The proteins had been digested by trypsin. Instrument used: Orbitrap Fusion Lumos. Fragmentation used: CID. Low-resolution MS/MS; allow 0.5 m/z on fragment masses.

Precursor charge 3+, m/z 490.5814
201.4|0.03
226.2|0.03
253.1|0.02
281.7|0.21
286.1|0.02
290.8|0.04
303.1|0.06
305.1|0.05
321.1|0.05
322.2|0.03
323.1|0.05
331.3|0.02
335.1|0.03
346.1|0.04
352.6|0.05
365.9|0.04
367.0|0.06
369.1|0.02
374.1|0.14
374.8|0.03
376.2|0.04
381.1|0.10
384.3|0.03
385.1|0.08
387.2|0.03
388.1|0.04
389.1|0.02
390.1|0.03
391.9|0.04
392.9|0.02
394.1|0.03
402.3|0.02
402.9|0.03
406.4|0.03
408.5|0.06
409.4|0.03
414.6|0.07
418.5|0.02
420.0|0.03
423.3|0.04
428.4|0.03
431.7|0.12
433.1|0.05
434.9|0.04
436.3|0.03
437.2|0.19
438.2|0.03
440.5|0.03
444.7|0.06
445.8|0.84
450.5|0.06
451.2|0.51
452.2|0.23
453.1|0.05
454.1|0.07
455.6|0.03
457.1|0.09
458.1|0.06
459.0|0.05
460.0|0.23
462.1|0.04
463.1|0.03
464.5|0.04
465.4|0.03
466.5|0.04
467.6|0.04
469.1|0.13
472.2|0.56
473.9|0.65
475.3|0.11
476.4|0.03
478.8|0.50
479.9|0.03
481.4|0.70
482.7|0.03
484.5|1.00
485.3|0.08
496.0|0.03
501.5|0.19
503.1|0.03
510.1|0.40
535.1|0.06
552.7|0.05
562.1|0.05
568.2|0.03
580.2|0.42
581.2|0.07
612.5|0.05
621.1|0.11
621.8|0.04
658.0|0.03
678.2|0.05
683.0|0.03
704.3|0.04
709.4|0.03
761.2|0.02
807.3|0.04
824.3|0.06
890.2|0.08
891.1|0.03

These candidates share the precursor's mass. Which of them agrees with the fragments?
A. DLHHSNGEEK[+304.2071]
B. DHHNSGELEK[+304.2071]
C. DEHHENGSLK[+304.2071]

The answer is A.

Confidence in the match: very strong, 99%
Peak assignments: b7++ at 381.1; y5-H2O++ at 431.7; b8-NH3++ or b8-H2O++ at 437.2; b8++ at 445.8; y1 at 451.2; y6-H2O++ or a4 at 475.3; b9-H2O++ or b9-NH3++ at 501.5; b4 at 503.1; b9++ at 510.1; y2 at 580.2; y2 iso1 at 581.2; y8++ at 621.1; y3 at 709.4; b7 at 761.2; b8 at 890.2; b8 iso1 at 891.1